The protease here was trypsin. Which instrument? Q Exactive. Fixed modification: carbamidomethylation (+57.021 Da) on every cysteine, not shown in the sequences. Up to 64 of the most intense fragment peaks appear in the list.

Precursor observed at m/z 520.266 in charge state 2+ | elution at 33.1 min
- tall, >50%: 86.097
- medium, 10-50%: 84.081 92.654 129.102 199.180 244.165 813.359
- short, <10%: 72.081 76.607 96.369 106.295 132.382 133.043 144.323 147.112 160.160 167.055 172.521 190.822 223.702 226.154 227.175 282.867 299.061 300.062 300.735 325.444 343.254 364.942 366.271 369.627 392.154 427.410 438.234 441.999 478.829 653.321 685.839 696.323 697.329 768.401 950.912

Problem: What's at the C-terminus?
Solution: Residue: lysine (K).

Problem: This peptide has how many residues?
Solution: Its length is 9 residues.

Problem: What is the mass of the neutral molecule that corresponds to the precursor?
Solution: Evaluating 2 × (m/z − 1.00728) gives 1038.517 Da.

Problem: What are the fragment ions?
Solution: {"84.081": "immonium K-NH3", "86.097": "immonium L/I", "129.102": "y1-H2O", "133.043": "immonium C(cam)", "147.112": "y1", "199.180": "a2", "227.175": "b2", "438.234": "y4", "653.321": "y6", "813.359": "y7"}

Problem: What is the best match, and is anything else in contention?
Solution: ILCTNSGFK (0.99)